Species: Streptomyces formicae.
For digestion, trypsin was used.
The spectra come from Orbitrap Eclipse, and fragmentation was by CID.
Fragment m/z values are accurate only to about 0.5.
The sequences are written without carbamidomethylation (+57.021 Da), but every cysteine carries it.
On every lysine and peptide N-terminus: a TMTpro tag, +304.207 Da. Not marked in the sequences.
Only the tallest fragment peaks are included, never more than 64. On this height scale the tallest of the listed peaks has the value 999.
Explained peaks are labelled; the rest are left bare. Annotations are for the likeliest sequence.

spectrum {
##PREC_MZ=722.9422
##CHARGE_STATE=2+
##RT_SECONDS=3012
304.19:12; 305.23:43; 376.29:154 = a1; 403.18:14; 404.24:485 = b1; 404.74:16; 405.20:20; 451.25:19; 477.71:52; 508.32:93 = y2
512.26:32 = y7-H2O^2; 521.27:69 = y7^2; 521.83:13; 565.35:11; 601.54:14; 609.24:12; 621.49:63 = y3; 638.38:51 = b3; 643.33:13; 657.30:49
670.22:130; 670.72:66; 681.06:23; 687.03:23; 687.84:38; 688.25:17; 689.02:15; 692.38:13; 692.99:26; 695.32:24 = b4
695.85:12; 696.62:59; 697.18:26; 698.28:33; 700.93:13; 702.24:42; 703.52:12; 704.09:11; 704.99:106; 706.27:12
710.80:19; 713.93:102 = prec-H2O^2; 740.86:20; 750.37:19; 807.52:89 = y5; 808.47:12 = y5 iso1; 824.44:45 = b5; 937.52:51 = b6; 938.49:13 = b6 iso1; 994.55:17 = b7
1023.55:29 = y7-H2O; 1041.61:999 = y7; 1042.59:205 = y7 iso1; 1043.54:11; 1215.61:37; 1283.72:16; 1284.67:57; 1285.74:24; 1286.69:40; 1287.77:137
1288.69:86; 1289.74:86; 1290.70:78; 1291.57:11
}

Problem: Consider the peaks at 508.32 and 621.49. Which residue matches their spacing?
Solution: The residue matching the gap of 113.17 is leucine or isoleucine (L/I), residue mass 113.08.

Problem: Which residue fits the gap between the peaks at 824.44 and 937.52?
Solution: Gap: 113.08 | Match: leucine or isoleucine (L/I) | Residue mass: 113.08

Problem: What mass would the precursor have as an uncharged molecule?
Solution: 1443.870 Da; that is (m/z − 1.00728) times 2.

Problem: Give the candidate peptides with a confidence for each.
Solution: VPHGEIGK
Conf.: 99%
Alternatives: none found

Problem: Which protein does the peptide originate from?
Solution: DNA-directed RNA polymerase subunit beta (rpoB, A0A291QE99), residues 825 to 832.

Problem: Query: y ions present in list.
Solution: y2, y3, y5 and y7.